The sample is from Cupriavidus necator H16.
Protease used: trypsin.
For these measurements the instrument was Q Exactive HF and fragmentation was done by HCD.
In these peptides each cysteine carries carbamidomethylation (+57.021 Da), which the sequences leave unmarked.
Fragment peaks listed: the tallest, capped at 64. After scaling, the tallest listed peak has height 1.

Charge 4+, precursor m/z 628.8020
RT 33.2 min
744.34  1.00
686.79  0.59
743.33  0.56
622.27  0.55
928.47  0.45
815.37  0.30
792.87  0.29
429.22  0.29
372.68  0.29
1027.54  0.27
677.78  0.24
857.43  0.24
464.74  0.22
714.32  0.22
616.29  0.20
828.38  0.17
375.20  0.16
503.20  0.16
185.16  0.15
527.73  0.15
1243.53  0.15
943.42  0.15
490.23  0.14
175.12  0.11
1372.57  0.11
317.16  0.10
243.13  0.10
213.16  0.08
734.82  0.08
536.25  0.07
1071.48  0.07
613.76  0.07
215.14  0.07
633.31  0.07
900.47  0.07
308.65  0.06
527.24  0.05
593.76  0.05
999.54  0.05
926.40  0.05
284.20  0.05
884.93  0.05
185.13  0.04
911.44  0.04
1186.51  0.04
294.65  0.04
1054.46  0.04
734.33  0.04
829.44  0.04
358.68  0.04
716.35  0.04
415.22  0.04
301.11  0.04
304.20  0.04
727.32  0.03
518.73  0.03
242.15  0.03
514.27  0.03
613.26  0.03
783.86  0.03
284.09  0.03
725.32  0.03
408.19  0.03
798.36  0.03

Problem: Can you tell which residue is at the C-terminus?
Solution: Arginine, R.

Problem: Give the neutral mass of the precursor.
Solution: 2511.179 Da, calculated as (m/z − 1.00728) × 4.

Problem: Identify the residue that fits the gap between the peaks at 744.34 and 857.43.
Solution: Measured gap 113.09 versus residue mass 113.08: a match to leucine or isoleucine (L/I).

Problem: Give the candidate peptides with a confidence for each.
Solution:
1. CRADLQLAVIEGDQQTSHDAER (prob. 0.99)

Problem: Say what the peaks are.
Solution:
mz,ion
175.12,y1
185.13,int(LA)
185.16,int(VI-CO)
213.16,int(VI)
215.14,int(IE-CO)
242.15,int(LQ)
243.13,int(IE)
284.20,int(LAV)
301.11,int(GDQ)
308.65,b5++
372.68,b6++
375.20,y3
429.22,b7++
464.74,b8++
490.23,y4
503.20,b4
514.27,b9++
527.24,y9-H2O++
527.73,y9-NH3++
536.25,y9++
593.76,y10++
613.26,y11-H2O++
613.76,y11-NH3++
616.29,b5
622.27,y11++
677.78,y12-H2O++
686.79,y12++
714.32,y6
716.35,a6
727.32,b6-NH3
734.33,y13-H2O++
734.82,y13-NH3++
743.33,y13++
744.34,b6
783.86,y14-H2O++
792.87,y14++
815.37,y7
828.38,y15++
829.44,a7
857.43,b7
884.93,y16++
900.47,a8
911.44,b8-NH3
926.40,y8-NH3
928.47,b8
943.42,y8
999.54,a9
1027.54,b9
1054.46,y9-NH3
1071.48,y9
1186.51,y10
1243.53,y11
1372.57,y12

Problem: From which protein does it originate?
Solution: Hydrogenase maturation factor HypB (hypB, P31902), residues 124 to 145.

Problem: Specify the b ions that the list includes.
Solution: b4, b5, b6, b7, b8 and b9.